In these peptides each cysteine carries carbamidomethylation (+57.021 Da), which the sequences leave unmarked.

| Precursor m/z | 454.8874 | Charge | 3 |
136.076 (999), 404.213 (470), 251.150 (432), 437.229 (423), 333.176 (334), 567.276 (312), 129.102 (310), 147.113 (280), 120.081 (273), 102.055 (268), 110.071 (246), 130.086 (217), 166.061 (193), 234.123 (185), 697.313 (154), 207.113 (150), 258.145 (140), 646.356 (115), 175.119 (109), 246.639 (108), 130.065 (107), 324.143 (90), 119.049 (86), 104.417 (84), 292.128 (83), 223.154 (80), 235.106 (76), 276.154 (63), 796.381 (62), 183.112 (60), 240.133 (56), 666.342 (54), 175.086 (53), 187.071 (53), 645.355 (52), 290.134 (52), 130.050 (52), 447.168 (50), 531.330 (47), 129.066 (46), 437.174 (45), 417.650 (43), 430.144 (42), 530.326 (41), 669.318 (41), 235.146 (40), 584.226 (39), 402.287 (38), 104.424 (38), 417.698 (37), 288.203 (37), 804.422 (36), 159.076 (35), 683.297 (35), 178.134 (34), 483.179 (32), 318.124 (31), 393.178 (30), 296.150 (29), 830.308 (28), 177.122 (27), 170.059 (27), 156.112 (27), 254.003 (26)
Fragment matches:
- y1 +K, 147.113
- y2 +E, 276.154
- y3 +G, 333.176
- y4 +A, 404.213
- y5 +Y, 567.276
- y6 +V, 666.342
- b2 +IH, 251.150
- b3 +W, 437.229
- b5 +ME, 697.313
- b6 +V, 796.381
- y1-H2O, 129.102
- y1-NH3, 130.086
- y2-H2O, 258.145
- a2, 223.154
- a5, 669.318
- int. AG, 129.066
- int. GE-CO, 159.076
- int. GE, 187.071
- int. YA-CO, 207.113
- int. YA, 235.106
- int. WM-CO, 290.134
- int. YAG, 292.128
- int. HW-CO, 296.150
- int. WM, 318.124
- int. HW, 324.143
- int. WME, 447.168
- int. HWME, 584.226
- imm E, 102.055
- imm H, 110.071
- imm Y, 136.076
Sequence: IHWMEVYAGEK (confident)
Mods: none; Chemical formula: C63H91N15O17S; Precursor error: -2.5 ppm; Intensity explained: 71%; Bond coverage: 8 of 10; From protein: Isocitrate dehydrogenase [NADP] (icd, A0ABR4RLH2); Residues: 65-75; Protein's organism: Bordetella bronchiseptica; Precursor neutral mass: 1361.640 Da; Order not shown by the fragments: I1-H2, M4-E5

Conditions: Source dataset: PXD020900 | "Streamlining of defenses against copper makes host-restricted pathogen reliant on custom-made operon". The sample was sourced from Bordetella bronchiseptica. Sample conditions: material: cells; medium: Stainer-Scholte medium. Enzymatic digestion was performed using trypsin. Instrument for these spectra: Q Exactive.